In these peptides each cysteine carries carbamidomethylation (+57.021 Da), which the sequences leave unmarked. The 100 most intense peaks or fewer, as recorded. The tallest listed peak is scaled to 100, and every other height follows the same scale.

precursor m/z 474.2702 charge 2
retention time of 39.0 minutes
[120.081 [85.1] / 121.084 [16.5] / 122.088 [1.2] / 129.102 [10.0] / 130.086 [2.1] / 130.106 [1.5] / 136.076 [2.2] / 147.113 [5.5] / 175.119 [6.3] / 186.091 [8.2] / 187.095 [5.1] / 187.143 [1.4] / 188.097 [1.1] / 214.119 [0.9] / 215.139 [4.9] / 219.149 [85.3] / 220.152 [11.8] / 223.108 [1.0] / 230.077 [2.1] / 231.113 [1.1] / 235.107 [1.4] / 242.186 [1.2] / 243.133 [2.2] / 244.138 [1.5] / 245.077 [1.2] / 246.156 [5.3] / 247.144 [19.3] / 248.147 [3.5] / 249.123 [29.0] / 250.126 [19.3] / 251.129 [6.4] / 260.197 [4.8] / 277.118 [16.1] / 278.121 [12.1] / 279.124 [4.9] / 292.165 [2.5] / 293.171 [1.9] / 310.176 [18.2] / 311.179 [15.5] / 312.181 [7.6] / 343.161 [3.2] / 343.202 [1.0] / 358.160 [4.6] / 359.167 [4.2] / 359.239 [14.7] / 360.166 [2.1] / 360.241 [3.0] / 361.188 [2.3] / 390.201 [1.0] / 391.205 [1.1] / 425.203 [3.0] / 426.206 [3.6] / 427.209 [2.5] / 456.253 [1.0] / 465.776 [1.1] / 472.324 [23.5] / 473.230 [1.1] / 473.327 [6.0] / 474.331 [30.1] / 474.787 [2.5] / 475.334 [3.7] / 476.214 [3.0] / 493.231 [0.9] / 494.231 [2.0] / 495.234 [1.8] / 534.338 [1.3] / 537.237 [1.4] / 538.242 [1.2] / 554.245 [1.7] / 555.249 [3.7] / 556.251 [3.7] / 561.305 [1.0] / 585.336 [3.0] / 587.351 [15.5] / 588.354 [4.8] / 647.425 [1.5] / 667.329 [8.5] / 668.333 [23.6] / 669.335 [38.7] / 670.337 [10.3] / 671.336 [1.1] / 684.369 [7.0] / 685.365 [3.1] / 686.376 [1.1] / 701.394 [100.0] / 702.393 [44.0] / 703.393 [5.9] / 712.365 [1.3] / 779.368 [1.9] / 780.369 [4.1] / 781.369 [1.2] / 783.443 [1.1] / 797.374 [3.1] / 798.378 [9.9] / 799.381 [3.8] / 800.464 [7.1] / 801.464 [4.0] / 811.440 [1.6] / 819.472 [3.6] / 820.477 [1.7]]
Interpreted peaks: 175.119 is y1 +R | 246.156 is y2 +A | 359.239 is y3 +I | 472.324 is y4 +I | 587.351 is y5 +D | 701.394 is y6 +N | 800.464 is y7 +V | 247.144 is b2 +FV | 361.188 is b3 +N | 476.214 is b4 +D | 783.443 is y7-NH3 | 684.369 is b6-H2O | 219.149 is a2 | 214.119 is int(VN) | 230.077 is int(ND) | 343.161 is int(NDI) | 120.081 is immonium F | 121.084 is immonium F iso1 | 122.088 is immonium F iso2 | 220.152 is a2 iso1 | 248.147 is b2 iso1 | 360.241 is y3 iso1 | 473.327 is y4 iso1 | 588.354 is y5 iso1 | 702.393 is y6 iso1 | 703.393 is y6 iso2 | 801.464 is y7 iso1
Ranking:
  FVNDIIAR: near certain
PTMs: none
Elemental formula: C43H70N12O12
Calculated mass: 946.5236 Da
Error: +2.4 ppm
Intensity explained: 55%
Protein match: Lysozyme g-like protein 2 (LYG2, Q86SG7)
Protein positions: 196-203
Neutral mass: 946.526 Da
Stretches of unproven order: none

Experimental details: Sample organism: Homo sapiens. Fragmentation by HCD.